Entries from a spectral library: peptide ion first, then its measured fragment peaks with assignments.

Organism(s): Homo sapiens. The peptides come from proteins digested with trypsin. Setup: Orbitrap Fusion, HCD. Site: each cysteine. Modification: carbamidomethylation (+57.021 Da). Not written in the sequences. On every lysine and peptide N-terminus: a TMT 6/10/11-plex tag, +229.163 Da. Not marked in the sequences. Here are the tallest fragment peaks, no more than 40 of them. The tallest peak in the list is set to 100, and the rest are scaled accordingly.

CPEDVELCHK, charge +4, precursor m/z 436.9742
ion at 120.081, 11
ion at 133.042, 15 "immonium C(cam)"
ion at 136.075, 13
ion at 158.092, 8
ion at 159.092, 8
ion at 173.149, 9
ion at 175.118, 26
ion at 187.107, 25
ion at 215.102, 14
ion at 215.139, 8
ion at 226.265, 18
ion at 230.169, 100 "cleaved tag"
ion at 248.180, 63
ion at 257.171, 24 "y2++"
ion at 262.151, 10
ion at 328.672, 7 "y3-NH3++"
ion at 337.186, 18 "y3++"
ion at 343.253, 9
ion at 344.143, 8 "internal-EDV"
ion at 344.193, 25
ion at 362.204, 33 "a1"
ion at 376.274, 67 "y1"
ion at 390.199, 92 "b1"
ion at 393.726, 10 "y4++"
ion at 408.257, 9
ion at 449.242, 15 "y5-H2O++"
ion at 458.250, 10 "y5++"
ion at 462.784, 10
ion at 464.794, 9
ion at 513.333, 37 "y2"
ion at 520.308, 7
ion at 528.820, 8
ion at 529.300, 10
ion at 530.830, 19
ion at 575.356, 10
ion at 575.858, 13
ion at 576.859, 27
ion at 577.362, 30
ion at 673.366, 21 "y3"
ion at 731.322, 11 "b4"
Match confidence: 0.99

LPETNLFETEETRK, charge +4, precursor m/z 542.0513
ion at 120.080, 77 "immonium F"
ion at 183.112, 6
ion at 200.139, 8
ion at 216.098, 6 "internal-TN"
ion at 220.657, 7
ion at 226.278, 16
ion at 230.170, 49 "cleaved tag"
ion at 231.097, 9 "internal-ET"
ion at 249.123, 8 "internal-FE-CO"
ion at 277.118, 8 "internal-FE"
ion at 284.160, 7
ion at 312.700, 7
ion at 315.259, 18 "a1"
ion at 317.216, 21 "y3++"
ion at 326.696, 9
ion at 343.254, 98 "b1"
ion at 376.276, 19 "y1"
ion at 383.717, 6
ion at 417.750, 8
ion at 446.257, 8 "y5++"
ion at 496.781, 50 "y6++"
ion at 515.348, 7 "y2-NH3"
ion at 552.297, 23 "y7-H2O++"
ion at 561.302, 90 "y7++"
ion at 569.348, 56 "b3"
ion at 616.395, 9 "y3-NH3"
ion at 626.356, 8
ion at 634.836, 100 "y8++"
ion at 652.388, 18 "b4-H2O"
ion at 670.393, 19 "b4"
ion at 691.379, 19 "y9++"
ion at 745.437, 10 "y4-NH3"
ion at 748.399, 8 "y10++"
ion at 756.443, 8 "a5"
ion at 784.438, 48 "b5"
ion at 897.519, 6 "b6"
ion at 911.403, 7
ion at 1111.541, 7
ion at 1112.542, 8
ion at 1114.537, 6
Match confidence: 0.99